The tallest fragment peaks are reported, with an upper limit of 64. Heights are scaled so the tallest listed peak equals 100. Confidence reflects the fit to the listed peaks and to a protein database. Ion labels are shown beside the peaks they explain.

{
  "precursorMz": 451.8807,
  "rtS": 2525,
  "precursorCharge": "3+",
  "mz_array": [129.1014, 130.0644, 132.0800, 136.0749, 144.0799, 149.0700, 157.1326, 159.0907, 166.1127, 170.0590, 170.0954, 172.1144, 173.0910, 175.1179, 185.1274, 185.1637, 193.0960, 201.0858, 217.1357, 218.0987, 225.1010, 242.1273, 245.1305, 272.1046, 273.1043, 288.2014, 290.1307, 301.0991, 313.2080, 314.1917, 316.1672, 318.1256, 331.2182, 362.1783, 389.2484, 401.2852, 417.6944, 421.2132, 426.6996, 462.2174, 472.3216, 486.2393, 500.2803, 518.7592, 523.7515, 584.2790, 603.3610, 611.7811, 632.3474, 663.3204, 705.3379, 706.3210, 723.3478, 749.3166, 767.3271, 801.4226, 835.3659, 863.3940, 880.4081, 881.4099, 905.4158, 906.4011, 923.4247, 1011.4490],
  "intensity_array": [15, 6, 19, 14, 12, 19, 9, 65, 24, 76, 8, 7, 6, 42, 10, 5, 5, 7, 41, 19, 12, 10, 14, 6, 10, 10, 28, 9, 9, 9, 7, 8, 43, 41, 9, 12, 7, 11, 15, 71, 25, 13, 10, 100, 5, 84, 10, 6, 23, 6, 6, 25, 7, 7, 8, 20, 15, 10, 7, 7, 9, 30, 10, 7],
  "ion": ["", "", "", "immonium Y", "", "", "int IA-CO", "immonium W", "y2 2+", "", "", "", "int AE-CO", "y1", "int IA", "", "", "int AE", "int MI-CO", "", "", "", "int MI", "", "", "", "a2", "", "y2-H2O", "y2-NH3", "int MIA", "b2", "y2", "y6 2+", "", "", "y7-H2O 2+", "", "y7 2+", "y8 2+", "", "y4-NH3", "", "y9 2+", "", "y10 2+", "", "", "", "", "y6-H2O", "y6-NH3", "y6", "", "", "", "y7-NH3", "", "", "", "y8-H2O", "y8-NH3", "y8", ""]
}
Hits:
* WMIAEGYGDRR | 99%
Modified residues: none | Molecular formula: C59H88N18O17S | Monoisotopic mass: 1352.6296 Da | Bond coverage: 7 of 10 | Neutral mass: 1352.620 Da | Order not shown by the fragments: G6-D9

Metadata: The peptides come from proteins digested with trypsin. Fragment spectra were generated by HCD and measured on Orbitrap Fusion Lumos.